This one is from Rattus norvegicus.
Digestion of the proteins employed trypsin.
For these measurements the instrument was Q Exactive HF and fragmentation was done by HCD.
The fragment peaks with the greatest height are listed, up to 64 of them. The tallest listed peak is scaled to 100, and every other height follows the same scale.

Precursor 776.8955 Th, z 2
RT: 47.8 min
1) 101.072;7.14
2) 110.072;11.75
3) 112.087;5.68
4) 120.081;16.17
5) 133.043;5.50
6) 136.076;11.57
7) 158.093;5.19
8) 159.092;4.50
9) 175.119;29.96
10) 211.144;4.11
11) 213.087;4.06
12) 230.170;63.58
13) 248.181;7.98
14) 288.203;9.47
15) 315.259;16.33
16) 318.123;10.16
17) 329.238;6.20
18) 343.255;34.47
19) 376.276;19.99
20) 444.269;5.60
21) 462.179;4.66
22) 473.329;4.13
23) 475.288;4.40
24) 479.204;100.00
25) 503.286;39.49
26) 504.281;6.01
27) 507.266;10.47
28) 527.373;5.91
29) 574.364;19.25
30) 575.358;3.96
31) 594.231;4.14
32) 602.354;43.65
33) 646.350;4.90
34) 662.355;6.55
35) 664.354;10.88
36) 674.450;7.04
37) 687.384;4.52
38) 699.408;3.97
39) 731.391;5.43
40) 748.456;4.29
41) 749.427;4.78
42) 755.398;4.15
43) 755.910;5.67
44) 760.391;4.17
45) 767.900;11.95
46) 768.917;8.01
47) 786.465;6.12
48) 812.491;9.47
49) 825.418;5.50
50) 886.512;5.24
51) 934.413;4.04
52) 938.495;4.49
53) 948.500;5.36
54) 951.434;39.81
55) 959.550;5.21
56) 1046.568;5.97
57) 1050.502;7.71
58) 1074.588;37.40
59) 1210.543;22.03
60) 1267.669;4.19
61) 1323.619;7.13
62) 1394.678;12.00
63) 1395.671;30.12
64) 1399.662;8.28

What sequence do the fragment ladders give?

The precursor has m/z 776.8955 and charge 2+, which gives a neutral mass of 1551.776 Da.

y series, read from the C-terminus, starting from water plus a proton (19.018):
y1 175.119: +156.101 = R
y ion 479.204: +304.085 = a stretch that the mass alone does not identify
y ion 594.231: +115.027 = D
y ion 951.434: +357.203 = a stretch that the mass alone does not identify
y ion 1050.502: +99.068 = V
y ion 1210.543: +160.041 = C(+57.02)
How far from the last y ion to MH+? 342.24 = L/I with the terminal +229.16

b series | from N-terminus | start H+ (1.007):
b1 343.255: +342.248 = L/I with the terminal +229.16
b2 503.286: +160.031 = C(+57.02)
b3 602.354: +99.068 = V
b4 699.408: +97.054 = P
b5 812.491: +113.083 = L/I
b7 1074.588: +262.097 = tentatively D + F, or M + M, order unknown

From b 812.491, y 594.231 and the neutral mass: 147.07 = F

Partial sequence: [TMT6plex]-LC[Carbamidomethyl]VPLFD(304.085 Da)R. I and L are not distinguished.

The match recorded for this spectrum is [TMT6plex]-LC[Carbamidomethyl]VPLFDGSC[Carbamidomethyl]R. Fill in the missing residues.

304.085: GSC[Carbamidomethyl], 304.084 by calculation
The peptide's calculated mass is 1551.774 Da.

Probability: 0.99
Labelled peaks: 112.087 [imm R-NH3], 120.081 [imm F], 133.043 [imm C(cam)], 158.093 [y1-NH3], 175.119 [y1], 211.144 [internal PL], 230.170 [intact tag], 315.259 [a1], 318.123 [y2-NH3], 343.255 [b1], 462.179 [y4-NH3], 475.288 [a2], 479.204 [y4], 503.286 [b2], 574.364 [a3], 594.231 [y5], 602.354 [b3], 699.408 [b4], 812.491 [b5], 934.413 [y8-NH3], 951.434 [y8], 1050.502 [y9], 1074.588 [b7], 1210.543 [y10]